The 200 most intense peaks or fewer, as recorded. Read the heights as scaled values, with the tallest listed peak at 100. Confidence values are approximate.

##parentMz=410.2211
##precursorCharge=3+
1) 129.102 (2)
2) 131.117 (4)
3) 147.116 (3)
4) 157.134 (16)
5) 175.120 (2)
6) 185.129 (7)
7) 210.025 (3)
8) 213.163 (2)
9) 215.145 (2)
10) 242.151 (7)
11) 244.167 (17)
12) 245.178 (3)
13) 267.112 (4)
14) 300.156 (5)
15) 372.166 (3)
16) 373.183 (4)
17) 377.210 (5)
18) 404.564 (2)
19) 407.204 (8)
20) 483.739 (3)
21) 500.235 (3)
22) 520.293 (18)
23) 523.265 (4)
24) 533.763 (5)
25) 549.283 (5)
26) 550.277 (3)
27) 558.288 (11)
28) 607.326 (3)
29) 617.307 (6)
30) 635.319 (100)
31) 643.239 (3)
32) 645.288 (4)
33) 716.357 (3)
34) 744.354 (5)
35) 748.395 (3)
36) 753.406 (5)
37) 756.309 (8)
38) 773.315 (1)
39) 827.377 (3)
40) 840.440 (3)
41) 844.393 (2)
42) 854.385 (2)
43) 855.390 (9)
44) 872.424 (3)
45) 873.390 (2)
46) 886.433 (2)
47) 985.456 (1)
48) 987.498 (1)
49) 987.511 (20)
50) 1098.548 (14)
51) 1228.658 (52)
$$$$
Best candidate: IQFSHC(cam)LVPK
Assignment confidence: near certain
Mods: carbamidomethylation on C6
Elemental formula: C56H89N15O14S
Calculated monoisotopic mass: 1227.6434 Da
Precursor error: -1.6 ppm
Share of listed intensity explained: 38%
Bonds covered: 7 of 9
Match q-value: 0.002
Protein's organism: Sus scrofa
Measured neutral mass: 1227.641 Da
Order not shown by the fragments: H5-L7
What each peak is: 147.12 y1, 244.17 y2, 753.41 y6, 377.21 y6^2, 840.44 y7, 987.51 y8, 558.29 y9^2, 242.15 b2, 886.43 b7, 129.10 y1-18, 1098.55 y9-17, 549.28 y9-18^2, 756.31 b6-17, 1228.66 prec, 372.17 internal-FSH

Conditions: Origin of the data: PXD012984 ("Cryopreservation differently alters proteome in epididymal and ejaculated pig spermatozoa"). Sample origin: Sus scrofa domesticus. Sperm pellets extracted in urea/thiourea/CHAPS buffer, cleaned by 1D SDS-PAGE, in-gel trypsin digestion; nanoLC C18 180 min gradient on TripleTOF 5600, data-dependent acquisition for the spectral library and SWATH for quantification. Experimental condition: material: spermatozoa. The sample was digested using trypsin. Instrument | TripleTOF 5600.